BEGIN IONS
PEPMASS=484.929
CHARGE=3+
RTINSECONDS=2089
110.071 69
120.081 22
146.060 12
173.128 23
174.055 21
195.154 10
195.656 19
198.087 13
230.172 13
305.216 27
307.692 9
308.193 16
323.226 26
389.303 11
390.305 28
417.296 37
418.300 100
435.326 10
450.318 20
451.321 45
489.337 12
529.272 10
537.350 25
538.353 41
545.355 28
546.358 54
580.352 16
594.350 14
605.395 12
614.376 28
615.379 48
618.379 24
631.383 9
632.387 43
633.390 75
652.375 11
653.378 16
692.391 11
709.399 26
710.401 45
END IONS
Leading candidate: [TMTpro]-IAEIEAEM[Oxidation]AR
Match probability: 0.85
Also possible: none of these (prob. 0.15)
Molecular formula: C55[13C]7H106N14[15N]2O21S | Cleavages seen: 3 of 9 | Protein match: Developmentally-regulated GTP-binding protein 1 (DRG1, Q9Y295) | Position in protein: 8-17 | Observed mass: 1451.765 Da
Peak labels: 418.300 -> b1; 390.305 -> a1; 305.216 -> whole tag; 618.379 -> b3; 489.337 -> b2; 529.272 -> y5-CH4SO

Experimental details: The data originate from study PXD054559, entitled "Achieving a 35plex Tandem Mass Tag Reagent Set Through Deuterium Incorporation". The origin of the sample is Homo sapiens. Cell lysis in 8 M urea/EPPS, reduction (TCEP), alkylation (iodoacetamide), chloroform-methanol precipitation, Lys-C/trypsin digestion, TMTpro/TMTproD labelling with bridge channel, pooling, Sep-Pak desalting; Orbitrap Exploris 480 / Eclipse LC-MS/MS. Conditions of this sample: material: cells. The digestion used trypsin. The peptide ions were fragmented by HCD.